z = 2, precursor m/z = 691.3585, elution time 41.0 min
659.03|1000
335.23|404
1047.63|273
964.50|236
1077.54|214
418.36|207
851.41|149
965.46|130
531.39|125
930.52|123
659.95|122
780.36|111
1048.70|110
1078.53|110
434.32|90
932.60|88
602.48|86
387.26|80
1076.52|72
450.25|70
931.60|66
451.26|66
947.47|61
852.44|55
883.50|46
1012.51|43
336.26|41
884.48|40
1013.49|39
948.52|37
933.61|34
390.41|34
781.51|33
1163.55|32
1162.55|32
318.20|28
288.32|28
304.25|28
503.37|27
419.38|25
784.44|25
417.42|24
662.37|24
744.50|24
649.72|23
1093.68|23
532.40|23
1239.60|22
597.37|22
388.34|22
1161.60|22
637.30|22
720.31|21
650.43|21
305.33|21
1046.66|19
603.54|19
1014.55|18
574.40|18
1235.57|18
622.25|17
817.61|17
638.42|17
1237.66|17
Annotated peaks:
335.23  y2
1047.63  b8
964.50  y9
418.36  b1
851.41  y8
965.46  y9 13C
531.39  b2
780.36  y7
1048.70  b8 13C
932.60  b7
602.48  b3
450.25  y3
947.47  y9-NH3
852.44  y8 13C
948.52  y9-NH3 13C
933.61  b7 13C
390.41  a1
781.51  y7 13C
318.20  y2-NH3
503.37  a2
419.38  b1 13C
662.37  y6-NH3
532.40  b2 13C
603.54  b3 13C
622.25  y5
817.61  b6
Leading candidate: [+304.2054]-LLATGGDDC[+57.0215]R
How sure: 0.90
Formula: C49[13C]7H96N17[15N]O20S | Matched intensity: 48% | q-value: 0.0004 | Order taken from the database: T4-G5, C9-R10

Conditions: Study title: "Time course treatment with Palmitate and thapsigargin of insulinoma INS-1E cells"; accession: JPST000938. Organism(s): Rattus rattus. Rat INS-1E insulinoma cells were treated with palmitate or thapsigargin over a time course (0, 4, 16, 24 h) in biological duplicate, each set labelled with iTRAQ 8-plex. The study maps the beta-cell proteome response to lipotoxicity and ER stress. The enzyme used for digestion was trypsin. The instrument was LTQ Orbitrap Velos, and the fragmentation method was CID. The fragment scans are low resolution (about ±0.5 m/z).